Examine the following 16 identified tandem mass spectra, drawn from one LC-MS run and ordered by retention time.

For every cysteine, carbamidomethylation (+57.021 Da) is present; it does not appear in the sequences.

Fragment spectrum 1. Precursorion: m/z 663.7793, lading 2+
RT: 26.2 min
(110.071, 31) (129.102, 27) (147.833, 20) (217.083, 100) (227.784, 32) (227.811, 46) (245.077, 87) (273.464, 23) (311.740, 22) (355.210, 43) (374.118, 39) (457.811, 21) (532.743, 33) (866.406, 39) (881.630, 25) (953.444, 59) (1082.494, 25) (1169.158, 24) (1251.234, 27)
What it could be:
#1 DEESSDATHHAK	0.90
Interpreted peaks: 110.071 [imm. H] | 129.102 [y(1)-H2O] | 217.083 [a(2)] | 245.077 [b(2)] | 355.210 [y(3)] | 374.118 [b(3)] | 532.743 [y(10)-H2O++] | 866.406 [y(8)] | 953.444 [y(9)] | 1082.494 [y(10)]

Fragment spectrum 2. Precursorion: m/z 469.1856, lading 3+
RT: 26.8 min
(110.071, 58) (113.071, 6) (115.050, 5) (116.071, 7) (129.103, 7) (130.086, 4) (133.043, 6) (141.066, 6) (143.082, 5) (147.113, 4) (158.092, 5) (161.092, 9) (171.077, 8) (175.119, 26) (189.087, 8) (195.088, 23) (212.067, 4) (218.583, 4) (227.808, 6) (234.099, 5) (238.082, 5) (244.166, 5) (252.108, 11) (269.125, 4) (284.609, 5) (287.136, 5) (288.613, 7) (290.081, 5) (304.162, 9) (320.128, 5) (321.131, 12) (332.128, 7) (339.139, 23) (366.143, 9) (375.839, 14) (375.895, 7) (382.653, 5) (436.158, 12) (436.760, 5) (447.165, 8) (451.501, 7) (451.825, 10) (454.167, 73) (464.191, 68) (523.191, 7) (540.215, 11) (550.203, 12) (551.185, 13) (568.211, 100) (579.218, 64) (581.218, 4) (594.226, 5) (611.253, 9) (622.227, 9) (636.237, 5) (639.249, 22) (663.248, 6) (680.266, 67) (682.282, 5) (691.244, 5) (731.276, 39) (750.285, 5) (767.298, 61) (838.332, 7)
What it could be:
#1 HGGSDNASTDCER	0.99
Interpreted peaks: 110.071 [imm. H] | 115.050 [int(GG)] | 133.043 [imm. C(cam)] | 158.092 [y(1)-NH3] | 161.092 [int(ST-CO)] | 171.077 [int(ST-H2O)] | 175.119 [y(1)] | 189.087 [int(ST)] | 195.088 [b(2)] | 218.583 [b(5)-H2O++] | 234.099 [b(3)-H2O] | 252.108 [b(3)] | 284.609 [b(6)++] | 287.136 [y(2)-NH3] | 290.081 [int(CE)] | 304.162 [y(2)] | 320.128 [b(7)++] | 321.131 [b(4)-H2O] | 339.139 [b(4)] | 436.158 [b(5)-H2O] | 447.165 [y(3)-NH3] | 454.167 [b(5)] | 464.191 [y(3)] | 540.215 [a(6)] | 550.203 [b(6)-H2O] | 551.185 [b(6)-NH3] | 568.211 [b(6)] | 579.218 [y(4)] | 611.253 [a(7)] | 622.227 [b(7)-NH3] | 639.249 [b(7)] | 680.266 [y(5)] | 767.298 [y(6)] | 838.332 [y(7)]

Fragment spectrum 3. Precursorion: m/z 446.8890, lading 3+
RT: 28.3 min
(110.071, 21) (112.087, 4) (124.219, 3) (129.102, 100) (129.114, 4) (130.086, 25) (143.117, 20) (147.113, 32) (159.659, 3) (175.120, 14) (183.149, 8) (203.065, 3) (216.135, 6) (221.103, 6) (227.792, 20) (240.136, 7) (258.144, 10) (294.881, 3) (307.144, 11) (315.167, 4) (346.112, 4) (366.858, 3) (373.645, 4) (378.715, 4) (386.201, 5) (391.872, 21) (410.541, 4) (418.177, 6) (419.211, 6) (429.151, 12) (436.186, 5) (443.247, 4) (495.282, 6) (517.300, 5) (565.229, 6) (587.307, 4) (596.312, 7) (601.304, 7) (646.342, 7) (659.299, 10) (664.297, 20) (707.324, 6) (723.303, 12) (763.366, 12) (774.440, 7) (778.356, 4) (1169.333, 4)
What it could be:
#1 M[+15.9949]SDSKKEELQK	0.99
Interpreted peaks: 129.102 [y(1)-H2O] | 130.086 [y(1)-NH3] | 147.113 [y(1)] | 258.144 [y(2)-NH3] | 378.715 [y(6)-H2O++] | 495.282 [y(8)++] | 517.300 [y(4)] | 565.229 [b(5)] | 587.307 [y(10)-H2O++] | 596.312 [y(10)++] | 646.342 [y(5)] | 774.440 [y(6)]

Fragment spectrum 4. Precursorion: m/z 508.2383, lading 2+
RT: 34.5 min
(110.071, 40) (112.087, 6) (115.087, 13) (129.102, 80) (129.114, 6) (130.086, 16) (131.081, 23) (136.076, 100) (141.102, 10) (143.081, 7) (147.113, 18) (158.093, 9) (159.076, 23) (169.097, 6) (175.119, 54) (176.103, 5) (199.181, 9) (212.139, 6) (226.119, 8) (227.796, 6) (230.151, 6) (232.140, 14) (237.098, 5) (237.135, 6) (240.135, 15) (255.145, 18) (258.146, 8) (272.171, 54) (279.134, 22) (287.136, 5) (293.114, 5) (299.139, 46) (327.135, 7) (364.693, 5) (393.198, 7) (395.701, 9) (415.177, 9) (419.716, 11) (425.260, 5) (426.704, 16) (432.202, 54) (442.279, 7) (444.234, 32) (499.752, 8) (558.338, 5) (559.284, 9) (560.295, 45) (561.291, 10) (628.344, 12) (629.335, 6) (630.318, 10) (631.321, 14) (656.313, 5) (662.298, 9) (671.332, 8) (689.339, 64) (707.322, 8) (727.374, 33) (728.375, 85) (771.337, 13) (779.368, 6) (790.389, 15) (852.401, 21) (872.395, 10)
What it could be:
#1 YYEKPCR	0.98
Interpreted peaks: 112.087 [imm. R-NH3] | 129.114 [imm. R] | 136.076 [imm. Y] | 158.093 [y(1)-NH3] | 175.119 [y(1)] | 299.139 [a(2)] | 327.135 [b(2)] | 415.177 [y(3)-NH3] | 426.704 [y(6)++] | 432.202 [y(3)] | 560.295 [y(4)] | 671.332 [y(5)-H2O] | 689.339 [y(5)] | 852.401 [y(6)]
Another precursor seems to contribute: SAQPASAEPR (2+), giving 159.076 [b(2)] | 272.171 [y(2)] | 287.136 [b(3)] | 559.284 [y(5)] | 630.318 [y(6)] | 727.374 [y(7)]

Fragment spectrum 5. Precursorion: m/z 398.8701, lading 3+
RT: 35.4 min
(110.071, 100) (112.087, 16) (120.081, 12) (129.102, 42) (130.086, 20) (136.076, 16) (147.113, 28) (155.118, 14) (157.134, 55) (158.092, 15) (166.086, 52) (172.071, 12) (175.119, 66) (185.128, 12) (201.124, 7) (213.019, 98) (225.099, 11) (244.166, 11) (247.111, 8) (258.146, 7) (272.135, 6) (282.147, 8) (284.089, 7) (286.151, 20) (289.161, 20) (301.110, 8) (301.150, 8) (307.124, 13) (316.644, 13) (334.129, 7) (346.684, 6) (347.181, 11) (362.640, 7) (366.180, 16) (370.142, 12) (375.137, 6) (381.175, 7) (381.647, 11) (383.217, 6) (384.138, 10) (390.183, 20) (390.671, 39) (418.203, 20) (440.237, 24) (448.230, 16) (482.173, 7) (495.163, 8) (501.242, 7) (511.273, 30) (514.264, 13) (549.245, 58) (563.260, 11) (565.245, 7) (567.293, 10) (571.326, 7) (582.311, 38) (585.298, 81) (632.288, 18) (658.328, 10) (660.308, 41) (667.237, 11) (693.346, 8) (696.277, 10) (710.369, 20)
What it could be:
#1 ALNGEQAAGHAR	0.99
Interpreted peaks: 110.071 [imm. H] | 112.087 [imm. R-NH3] | 157.134 [a(2)] | 158.092 [y(1)-NH3] | 175.119 [y(1)] | 185.128 [b(2)] | 282.147 [b(3)-NH3] | 383.217 [y(3)] | 440.237 [y(4)] | 511.273 [y(5)] | 582.311 [y(6)] | 693.346 [y(7)-NH3] | 710.369 [y(7)]
Another precursor seems to contribute: VM[+15.9949]MEGGR (2+), giving 247.111 [b(2)] | 289.161 [y(3)] | 418.203 [y(4)] | 549.245 [y(5)] | 696.277 [y(6)]

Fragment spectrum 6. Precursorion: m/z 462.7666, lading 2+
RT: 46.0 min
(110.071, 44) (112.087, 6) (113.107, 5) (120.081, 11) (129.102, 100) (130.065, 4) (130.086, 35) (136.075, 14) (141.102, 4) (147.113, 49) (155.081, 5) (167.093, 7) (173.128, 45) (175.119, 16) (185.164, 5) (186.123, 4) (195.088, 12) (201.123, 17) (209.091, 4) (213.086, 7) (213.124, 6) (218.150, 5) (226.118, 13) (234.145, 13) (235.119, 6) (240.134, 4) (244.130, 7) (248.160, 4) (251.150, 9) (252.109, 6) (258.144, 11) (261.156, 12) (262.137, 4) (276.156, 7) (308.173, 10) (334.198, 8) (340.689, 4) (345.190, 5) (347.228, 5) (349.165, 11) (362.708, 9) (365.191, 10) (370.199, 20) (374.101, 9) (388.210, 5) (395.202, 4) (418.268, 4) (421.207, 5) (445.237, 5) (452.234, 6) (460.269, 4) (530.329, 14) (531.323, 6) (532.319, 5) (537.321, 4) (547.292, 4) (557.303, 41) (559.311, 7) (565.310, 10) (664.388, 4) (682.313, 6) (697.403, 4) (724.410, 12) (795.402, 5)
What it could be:
#1 SLGHGLVNK	0.99
Interpreted peaks: 110.071 [imm. H] | 129.102 [y(1)-H2O] | 130.086 [y(1)-NH3] | 147.113 [y(1)] | 173.128 [a(2)] | 201.123 [b(2)] | 240.134 [b(3)-H2O] | 244.130 [y(2)-NH3] | 252.109 [int(GHG)] | 258.144 [b(3)] | 261.156 [y(2)] | 308.173 [int(LGH)] | 334.198 [y(6)++] | 362.708 [y(7)++] | 365.191 [int(LGHG)] | 395.202 [b(4)] | 530.329 [y(5)] | 565.310 [b(6)] | 724.410 [y(7)]

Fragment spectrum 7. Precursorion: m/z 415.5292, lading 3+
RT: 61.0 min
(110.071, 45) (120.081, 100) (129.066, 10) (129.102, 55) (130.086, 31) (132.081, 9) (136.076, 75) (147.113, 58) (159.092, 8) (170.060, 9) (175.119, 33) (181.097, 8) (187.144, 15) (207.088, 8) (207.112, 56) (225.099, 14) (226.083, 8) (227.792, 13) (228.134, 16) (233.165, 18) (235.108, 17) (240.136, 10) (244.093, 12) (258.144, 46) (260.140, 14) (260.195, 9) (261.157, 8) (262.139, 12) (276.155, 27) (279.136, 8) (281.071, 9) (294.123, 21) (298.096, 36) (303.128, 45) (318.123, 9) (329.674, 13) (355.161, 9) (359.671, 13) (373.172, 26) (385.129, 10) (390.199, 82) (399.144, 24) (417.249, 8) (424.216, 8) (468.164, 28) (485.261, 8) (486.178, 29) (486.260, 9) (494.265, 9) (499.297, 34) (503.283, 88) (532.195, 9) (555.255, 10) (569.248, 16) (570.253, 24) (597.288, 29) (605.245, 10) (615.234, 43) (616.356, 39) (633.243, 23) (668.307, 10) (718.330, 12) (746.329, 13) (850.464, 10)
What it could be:
#1 TWMAEVHDQK	0.90
Interpreted peaks: 110.071 [imm. H] | 129.102 [y(1)-H2O] | 130.086 [y(1)-NH3] | 147.113 [y(1)] | 159.092 [imm. W] | 258.144 [y(2)-NH3] | 260.140 [a(2)] | 373.172 [y(3)-NH3] | 390.199 [y(3)] | 718.330 [b(6)]

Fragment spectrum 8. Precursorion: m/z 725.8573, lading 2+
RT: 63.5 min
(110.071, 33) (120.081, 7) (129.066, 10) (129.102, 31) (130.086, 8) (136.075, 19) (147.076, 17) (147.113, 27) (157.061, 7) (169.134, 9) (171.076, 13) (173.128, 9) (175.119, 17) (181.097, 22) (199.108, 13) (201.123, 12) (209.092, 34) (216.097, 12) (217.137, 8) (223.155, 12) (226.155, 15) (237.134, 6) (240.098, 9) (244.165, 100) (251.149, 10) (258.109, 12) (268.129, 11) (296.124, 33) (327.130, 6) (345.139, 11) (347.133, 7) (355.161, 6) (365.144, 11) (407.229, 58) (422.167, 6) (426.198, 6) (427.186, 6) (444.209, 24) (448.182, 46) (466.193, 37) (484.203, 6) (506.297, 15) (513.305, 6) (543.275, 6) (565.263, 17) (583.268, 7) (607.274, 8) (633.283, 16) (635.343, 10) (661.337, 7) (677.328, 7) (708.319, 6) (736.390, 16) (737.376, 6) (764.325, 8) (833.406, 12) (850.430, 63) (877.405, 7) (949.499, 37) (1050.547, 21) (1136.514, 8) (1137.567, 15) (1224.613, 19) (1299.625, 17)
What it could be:
#1 EPSSTVNTEVYPK	0.99
Interpreted peaks: 129.102 [y(1)-H2O] | 130.086 [y(1)-NH3] | 136.075 [imm. Y] | 147.113 [y(1)] | 173.128 [int(TV-CO)] | 199.108 [a(2)] | 201.123 [int(TV)] | 209.092 [b(2)-H2O] | 216.097 [int(NT)] | 226.155 [y(2)-H2O] | 244.165 [y(2)] | 296.124 [b(3)-H2O] | 327.130 [int(NTE-H2O)] | 345.139 [int(NTE)] | 407.229 [y(3)] | 444.209 [int(VNTE)] | 484.203 [b(5)-H2O] | 506.297 [y(4)] | 583.268 [b(6)-H2O] | 635.343 [y(5)] | 661.337 [y(12)++] | 736.390 [y(6)] | 833.406 [y(7)-NH3] | 850.430 [y(7)] | 949.499 [y(8)] | 1050.547 [y(9)] | 1224.613 [y(11)]

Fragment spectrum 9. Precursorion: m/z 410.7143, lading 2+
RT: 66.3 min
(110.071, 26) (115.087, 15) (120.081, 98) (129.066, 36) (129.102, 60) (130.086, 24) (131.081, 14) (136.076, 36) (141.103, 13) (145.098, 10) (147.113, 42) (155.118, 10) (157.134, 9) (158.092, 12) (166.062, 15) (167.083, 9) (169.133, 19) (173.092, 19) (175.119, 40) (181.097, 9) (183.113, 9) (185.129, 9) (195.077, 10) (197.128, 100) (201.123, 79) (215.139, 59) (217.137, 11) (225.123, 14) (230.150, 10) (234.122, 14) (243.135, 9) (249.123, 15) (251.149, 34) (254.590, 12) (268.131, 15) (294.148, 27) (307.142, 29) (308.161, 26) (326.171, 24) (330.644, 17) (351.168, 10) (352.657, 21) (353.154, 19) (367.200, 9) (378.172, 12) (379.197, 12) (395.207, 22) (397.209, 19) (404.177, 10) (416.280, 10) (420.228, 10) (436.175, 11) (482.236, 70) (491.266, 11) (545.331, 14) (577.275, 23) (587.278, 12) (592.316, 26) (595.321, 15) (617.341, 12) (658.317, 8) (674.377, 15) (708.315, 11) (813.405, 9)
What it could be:
#1 DLTALCK	0.98
Interpreted peaks: 129.102 [y(1)-H2O] | 130.086 [y(1)-NH3] | 147.113 [y(1)] | 201.123 [a(2)] | 307.142 [y(2)] | 420.228 [y(3)] | 491.266 [y(4)] | 592.316 [y(5)]

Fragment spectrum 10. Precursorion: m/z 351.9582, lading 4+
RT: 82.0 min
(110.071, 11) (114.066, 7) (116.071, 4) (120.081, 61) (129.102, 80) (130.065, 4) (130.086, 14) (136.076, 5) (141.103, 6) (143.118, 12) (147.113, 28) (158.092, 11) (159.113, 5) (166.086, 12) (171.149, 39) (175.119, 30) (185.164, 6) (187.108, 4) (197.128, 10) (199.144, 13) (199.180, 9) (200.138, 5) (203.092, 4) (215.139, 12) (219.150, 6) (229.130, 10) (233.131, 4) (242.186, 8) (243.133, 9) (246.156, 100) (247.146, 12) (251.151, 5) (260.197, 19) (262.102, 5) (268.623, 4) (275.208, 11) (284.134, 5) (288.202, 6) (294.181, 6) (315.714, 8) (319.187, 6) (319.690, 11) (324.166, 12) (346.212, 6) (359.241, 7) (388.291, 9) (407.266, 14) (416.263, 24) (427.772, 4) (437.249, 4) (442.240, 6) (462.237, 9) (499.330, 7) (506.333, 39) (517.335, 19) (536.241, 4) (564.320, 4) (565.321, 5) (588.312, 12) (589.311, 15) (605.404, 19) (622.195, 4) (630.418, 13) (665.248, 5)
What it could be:
#1 AKFDAELLEIKK	0.99
Interpreted peaks: 120.081 [imm. F] | 129.102 [y(1)-H2O] | 130.086 [y(1)-NH3] | 147.113 [y(1)] | 200.138 [b(2)] | 275.208 [y(2)] | 315.714 [y(5)++] | 388.291 [y(3)] | 427.772 [y(7)-H2O++] | 462.237 [b(4)] | 499.330 [y(4)-H2O] | 517.335 [y(4)] | 630.418 [y(5)]

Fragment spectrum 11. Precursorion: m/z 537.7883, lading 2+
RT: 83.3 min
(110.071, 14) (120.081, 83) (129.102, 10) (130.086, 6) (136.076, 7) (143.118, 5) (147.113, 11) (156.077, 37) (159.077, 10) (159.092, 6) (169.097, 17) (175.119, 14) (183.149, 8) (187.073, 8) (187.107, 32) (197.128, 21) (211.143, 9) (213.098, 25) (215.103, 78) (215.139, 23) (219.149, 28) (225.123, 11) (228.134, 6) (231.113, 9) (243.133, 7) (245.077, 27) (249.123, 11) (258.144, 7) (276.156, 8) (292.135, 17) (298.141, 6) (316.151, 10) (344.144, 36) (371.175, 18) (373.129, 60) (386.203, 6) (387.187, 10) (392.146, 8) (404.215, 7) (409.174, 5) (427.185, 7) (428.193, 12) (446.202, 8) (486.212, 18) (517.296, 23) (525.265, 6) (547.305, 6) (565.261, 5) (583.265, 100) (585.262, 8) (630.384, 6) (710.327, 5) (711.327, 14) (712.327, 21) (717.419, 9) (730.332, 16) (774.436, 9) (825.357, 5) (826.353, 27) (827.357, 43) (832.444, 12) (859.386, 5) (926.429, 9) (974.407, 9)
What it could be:
#1 ELDSLLQEK	0.90
Interpreted peaks: 129.102 [y(1)-H2O] | 130.086 [y(1)-NH3] | 147.113 [y(1)] | 215.139 [a(2)] | 225.123 [b(2)-H2O] | 243.133 [b(2)] | 258.144 [y(2)-H2O] | 276.156 [y(2)] | 386.203 [y(3)-H2O] | 387.187 [y(3)-NH3] | 404.215 [y(3)] | 427.185 [b(4)-H2O] | 517.296 [y(4)] | 630.384 [y(5)] | 717.419 [y(6)] | 832.444 [y(7)]

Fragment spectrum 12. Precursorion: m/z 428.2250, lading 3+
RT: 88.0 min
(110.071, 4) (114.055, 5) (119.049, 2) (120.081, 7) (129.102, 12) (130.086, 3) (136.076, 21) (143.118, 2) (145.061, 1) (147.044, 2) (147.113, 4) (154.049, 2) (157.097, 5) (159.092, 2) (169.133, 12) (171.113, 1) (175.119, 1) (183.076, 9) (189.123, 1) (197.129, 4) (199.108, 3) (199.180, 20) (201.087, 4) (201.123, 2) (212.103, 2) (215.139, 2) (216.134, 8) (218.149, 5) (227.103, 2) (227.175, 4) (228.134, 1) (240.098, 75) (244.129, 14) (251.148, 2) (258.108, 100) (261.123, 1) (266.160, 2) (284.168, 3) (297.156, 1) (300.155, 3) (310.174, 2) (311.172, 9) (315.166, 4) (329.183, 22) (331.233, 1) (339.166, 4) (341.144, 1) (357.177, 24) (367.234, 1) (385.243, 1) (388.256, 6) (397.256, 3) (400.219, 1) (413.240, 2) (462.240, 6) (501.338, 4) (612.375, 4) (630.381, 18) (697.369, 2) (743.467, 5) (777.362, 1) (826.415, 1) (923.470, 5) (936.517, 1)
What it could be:
#1 YPVPENWLHK	0.90
Interpreted peaks: 110.071 [imm. H] | 129.102 [y(1)-H2O] | 130.086 [y(1)-NH3] | 136.076 [imm. Y] | 147.113 [y(1)] | 159.092 [imm. W] | 261.123 [b(2)] | 266.160 [y(2)-H2O] | 284.168 [y(2)] | 397.256 [y(3)] | 462.240 [y(7)++] | 697.369 [y(5)] | 826.415 [y(6)] | 923.470 [y(7)]

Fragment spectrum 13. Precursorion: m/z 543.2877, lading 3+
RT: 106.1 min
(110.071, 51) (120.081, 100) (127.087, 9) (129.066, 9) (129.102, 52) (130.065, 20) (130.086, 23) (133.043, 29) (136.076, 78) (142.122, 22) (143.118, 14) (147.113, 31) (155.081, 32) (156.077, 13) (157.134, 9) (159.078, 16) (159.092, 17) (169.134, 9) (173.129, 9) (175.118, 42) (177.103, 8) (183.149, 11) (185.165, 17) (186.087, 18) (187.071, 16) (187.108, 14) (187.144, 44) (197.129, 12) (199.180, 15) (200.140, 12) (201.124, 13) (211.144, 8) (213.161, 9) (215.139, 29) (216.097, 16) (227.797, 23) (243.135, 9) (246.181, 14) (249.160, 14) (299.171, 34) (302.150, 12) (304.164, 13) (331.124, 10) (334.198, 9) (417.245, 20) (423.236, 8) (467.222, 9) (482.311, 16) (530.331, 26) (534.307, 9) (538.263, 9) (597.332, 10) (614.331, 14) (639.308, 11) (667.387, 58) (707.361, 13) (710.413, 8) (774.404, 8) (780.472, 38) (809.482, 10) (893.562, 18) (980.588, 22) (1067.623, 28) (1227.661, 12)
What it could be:
#1 ITGECSSLIHLLER	0.99
Interpreted peaks: 110.071 [imm. H] | 133.043 [imm. C(cam)] | 175.118 [y(1)] | 187.144 [a(2)] | 197.129 [b(2)-H2O] | 215.139 [b(2)] | 304.164 [y(2)] | 334.198 [y(5)++] | 417.245 [y(3)] | 530.331 [y(4)] | 534.307 [y(9)++] | 614.331 [y(10)++] | 667.387 [y(5)] | 707.361 [y(12)++] | 780.472 [y(6)] | 893.562 [y(7)] | 980.588 [y(8)] | 1067.623 [y(9)] | 1227.661 [y(10)]

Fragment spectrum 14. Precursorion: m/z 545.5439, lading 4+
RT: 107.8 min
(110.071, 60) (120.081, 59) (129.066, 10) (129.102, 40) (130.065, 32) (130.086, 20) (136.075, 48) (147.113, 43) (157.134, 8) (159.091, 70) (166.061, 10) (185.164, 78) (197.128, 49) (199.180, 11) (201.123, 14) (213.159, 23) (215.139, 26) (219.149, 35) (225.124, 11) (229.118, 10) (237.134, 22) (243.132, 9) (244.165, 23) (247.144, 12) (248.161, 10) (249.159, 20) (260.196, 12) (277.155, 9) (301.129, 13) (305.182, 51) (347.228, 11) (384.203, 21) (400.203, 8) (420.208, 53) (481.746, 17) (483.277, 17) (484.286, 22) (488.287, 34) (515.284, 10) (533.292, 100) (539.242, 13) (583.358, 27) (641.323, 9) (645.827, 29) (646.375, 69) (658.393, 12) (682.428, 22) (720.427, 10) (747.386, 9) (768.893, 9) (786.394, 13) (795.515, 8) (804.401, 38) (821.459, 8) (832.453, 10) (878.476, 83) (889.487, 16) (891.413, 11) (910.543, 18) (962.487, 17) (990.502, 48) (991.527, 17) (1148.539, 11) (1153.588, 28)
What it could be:
#1 ELENALEKNEVDLVVHSLK	0.99
Interpreted peaks: 110.071 [imm. H] | 129.102 [y(1)-H2O] | 130.086 [y(1)-NH3] | 147.113 [y(1)] | 215.139 [a(2)] | 225.124 [b(2)-H2O] | 243.132 [b(2)] | 260.196 [y(2)] | 347.228 [y(3)] | 484.286 [y(4)] | 539.242 [b(5)-H2O] | 583.358 [y(5)] | 682.428 [y(6)] | 795.515 [y(7)] | 910.543 [y(8)]
Another precursor seems to contribute: VFVHYTGWLLDGTK (3+), giving 247.144 [b(2)] | 248.161 [y(2)] | 305.182 [y(3)] | 420.208 [y(4)] | 533.292 [y(5)] | 646.375 [y(6)] | 747.386 [b(6)] | 804.401 [b(7)] | 832.453 [y(7)] | 1153.588 [y(10)]

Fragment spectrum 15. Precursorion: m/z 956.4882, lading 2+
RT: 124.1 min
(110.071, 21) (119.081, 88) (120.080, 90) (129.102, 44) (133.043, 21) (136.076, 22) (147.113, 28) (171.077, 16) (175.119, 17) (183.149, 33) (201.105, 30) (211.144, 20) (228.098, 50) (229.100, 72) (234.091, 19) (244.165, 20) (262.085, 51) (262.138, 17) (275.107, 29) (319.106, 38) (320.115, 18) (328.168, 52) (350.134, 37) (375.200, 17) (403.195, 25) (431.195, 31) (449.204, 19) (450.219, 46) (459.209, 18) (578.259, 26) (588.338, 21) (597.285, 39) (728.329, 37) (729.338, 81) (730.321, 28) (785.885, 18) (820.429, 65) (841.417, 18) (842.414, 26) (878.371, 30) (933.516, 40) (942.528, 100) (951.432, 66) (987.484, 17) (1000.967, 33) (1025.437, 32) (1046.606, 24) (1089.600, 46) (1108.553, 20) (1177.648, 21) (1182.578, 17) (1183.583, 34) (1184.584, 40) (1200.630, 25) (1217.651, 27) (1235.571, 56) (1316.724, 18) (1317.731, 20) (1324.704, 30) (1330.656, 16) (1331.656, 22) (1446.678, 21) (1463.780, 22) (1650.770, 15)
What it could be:
#1 EYGVFVQFPSGLSGLSPK	0.90
Interpreted peaks: 120.080 [imm. F] | 129.102 [y(1)-H2O] | 136.076 [imm. Y] | 147.113 [y(1)] | 244.165 [y(2)] | 275.107 [b(2)-H2O] | 350.134 [b(3)] | 431.195 [b(4)-H2O] | 449.204 [b(4)] | 578.259 [b(5)-H2O] | 588.338 [y(6)] | 942.528 [y(10)] | 1089.600 [y(11)] | 1200.630 [y(12)-NH3] | 1217.651 [y(12)] | 1316.724 [y(13)] | 1317.731 [y(13) isotope] | 1463.780 [y(14)]
Another precursor seems to contribute: TCGFDFGGNIIMFSTDK (2+), giving 262.085 [b(2)] | 262.138 [y(2)] | 319.106 [b(3)] | 450.219 [y(4)] | 597.285 [y(5)] | 728.329 [y(6)] | 841.417 [y(7)] | 1182.578 [y(11)]

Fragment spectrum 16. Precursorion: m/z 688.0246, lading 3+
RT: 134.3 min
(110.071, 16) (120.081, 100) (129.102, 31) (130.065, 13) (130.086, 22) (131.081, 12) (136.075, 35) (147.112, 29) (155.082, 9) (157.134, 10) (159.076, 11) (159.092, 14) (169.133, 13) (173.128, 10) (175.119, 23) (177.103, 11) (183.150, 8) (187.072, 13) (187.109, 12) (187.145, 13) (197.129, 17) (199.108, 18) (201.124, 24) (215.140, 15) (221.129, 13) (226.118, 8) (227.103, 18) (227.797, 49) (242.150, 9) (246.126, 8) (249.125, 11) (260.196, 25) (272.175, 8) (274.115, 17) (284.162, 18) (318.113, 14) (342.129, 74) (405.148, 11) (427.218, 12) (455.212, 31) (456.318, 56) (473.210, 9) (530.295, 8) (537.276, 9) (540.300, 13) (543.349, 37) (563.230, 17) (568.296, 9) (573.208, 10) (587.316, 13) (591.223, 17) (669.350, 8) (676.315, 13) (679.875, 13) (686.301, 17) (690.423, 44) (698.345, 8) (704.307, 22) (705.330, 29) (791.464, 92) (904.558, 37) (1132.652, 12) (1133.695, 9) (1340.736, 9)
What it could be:
#1 MGESWIPEDLLTFSPVLK	0.99
Interpreted peaks: 120.081 [imm. F] | 129.102 [y(1)-H2O] | 130.086 [y(1)-NH3] | 147.112 [y(1)] | 159.076 [int(GE-CO)] | 159.092 [imm. W] | 169.133 [int(PV-CO)] | 187.072 [int(GE)] | 187.145 [int(LT-CO)] | 197.129 [int(PV)] | 199.108 [int(PE-CO)] | 215.140 [int(LT)] | 221.129 [int(TF-CO)] | 227.103 [int(PE)] | 249.125 [int(TF)] | 260.196 [y(2)] | 272.175 [y(5)++] | 284.162 [int(SPV)] | 318.113 [b(3)] | 342.129 [int(PED)] | 405.148 [b(4)] | 455.212 [int(IPED)] | 456.318 [y(4)] | 543.349 [y(5)] | 563.230 [a(5)] | 568.296 [int(PEDLL)] | 573.208 [b(5)-H2O] | 591.223 [b(5)] | 669.350 [int(PEDLLT)] | 676.315 [a(6)] | 679.875 [y(12)++] | 686.301 [b(6)-H2O] | 690.423 [y(6)] | 704.307 [b(6)] | 791.464 [y(7)] | 904.558 [y(8)] | 1132.652 [y(10)] | 1340.736 [y(12)-H2O]

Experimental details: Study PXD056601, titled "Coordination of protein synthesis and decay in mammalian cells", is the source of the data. The biological material was derived from Mus musculus. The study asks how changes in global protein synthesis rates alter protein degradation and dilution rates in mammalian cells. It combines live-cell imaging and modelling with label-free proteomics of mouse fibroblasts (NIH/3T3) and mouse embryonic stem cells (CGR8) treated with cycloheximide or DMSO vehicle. The protease here was trypsin. Instrument: Orbitrap Exploris 480 (fragmentation by HCD).